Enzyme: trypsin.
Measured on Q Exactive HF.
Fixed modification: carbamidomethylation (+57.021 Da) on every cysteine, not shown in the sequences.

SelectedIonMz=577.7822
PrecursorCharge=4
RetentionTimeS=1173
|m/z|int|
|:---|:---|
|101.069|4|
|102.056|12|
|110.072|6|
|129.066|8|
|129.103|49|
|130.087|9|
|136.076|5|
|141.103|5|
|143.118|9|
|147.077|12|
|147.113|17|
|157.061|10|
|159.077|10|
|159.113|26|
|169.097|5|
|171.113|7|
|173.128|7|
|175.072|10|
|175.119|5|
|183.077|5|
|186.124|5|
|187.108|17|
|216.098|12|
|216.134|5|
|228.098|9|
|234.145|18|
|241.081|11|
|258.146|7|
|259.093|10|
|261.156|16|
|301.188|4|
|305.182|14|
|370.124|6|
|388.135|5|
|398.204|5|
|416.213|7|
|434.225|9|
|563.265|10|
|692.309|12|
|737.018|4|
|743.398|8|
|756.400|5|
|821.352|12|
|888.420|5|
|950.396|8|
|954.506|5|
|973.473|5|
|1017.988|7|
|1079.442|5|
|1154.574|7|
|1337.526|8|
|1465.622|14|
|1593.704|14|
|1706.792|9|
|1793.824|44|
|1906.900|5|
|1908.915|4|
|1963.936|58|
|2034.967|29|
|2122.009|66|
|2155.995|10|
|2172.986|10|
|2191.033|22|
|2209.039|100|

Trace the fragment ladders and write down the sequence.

Precursor m/z = 577.7822, charge = 4+, neutral mass = 2307.100 Da.

In the y series, reading runs from the C-terminus and begins at water plus a proton (19.018):
y1 147.113: +128.095 = K
y2 234.145: +87.032 = S
y3 305.182: +71.037 = A
y4 434.225: +129.043 = E
y5 563.265: +129.040 = E
y6 692.309: +129.044 = E
y7 821.352: +129.043 = E
y8 950.396: +129.044 = E
y9 1079.442: +129.046 = E
y11 1337.526: +258.084 = tentatively E + E
y12 1465.622: +128.096 = K
y13 1593.704: +128.082 = K
y14 1706.792: +113.088 = L/I
y15 1793.824: +87.032 = S
y16 1906.900: +113.076 = L/I
y17 1963.936: +57.036 = G
y18 2034.967: +71.031 = A
y19 2122.009: +87.042 = S
y20 2209.039: +87.030 = S
MH+ - last y ion: 99.07 = V

Together the steps give VSSAGLSLKK<gap 258.084>EEEEEEASK, with each open stretch written as its mass. Each L may be isoleucine.

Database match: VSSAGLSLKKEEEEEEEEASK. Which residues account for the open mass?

258.084 Da is EE, whose residues add up to 258.085.
The whole peptide comes to 2307.097 Da, against 2307.100 measured.

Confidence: confident
Peaks accounted for: {"147.11": "y1 +K", "234.15": "y2 +S", "305.18": "y3 +A", "434.23": "y4 +E", "563.27": "y5 +E", "692.31": "y6 +E", "821.35": "y7 +E", "950.40": "y8 +E", "1079.44": "y9 +E", "1337.53": "y11 +EE", "1465.62": "y12 +K", "1593.70": "y13 +K", "1706.79": "y14 +L", "1793.82": "y15 +S", "1906.90": "y16 +L", "1963.94": "y17 +G", "2034.97": "y18 +A", "1017.99": "y18++", "2122.01": "y19 +S", "2209.04": "y20 +S", "737.02": "y20+++", "187.11": "b2 +VS", "129.10": "y1-H2O", "130.09": "y1-NH3", "216.13": "y2-H2O", "416.21": "y4-H2O", "888.42": "y15-H2O++", "973.47": "y17-H2O++", "2191.03": "y20-H2O", "169.10": "b2-H2O", "159.11": "a2", "129.07": "AG internal", "143.12": "GL-CO internal", "147.08": "SS-CO internal", "157.06": "SS-H2O internal", "159.08": "SA internal", "171.11": "GL internal", "175.07": "SS internal", "216.10": "SAG internal", "241.08": "EE-H2O internal", "258.15": "KE internal", "259.09": "EE internal", "370.12": "EEE-H2O internal", "388.14": "EEE internal", "102.06": "immonium E"}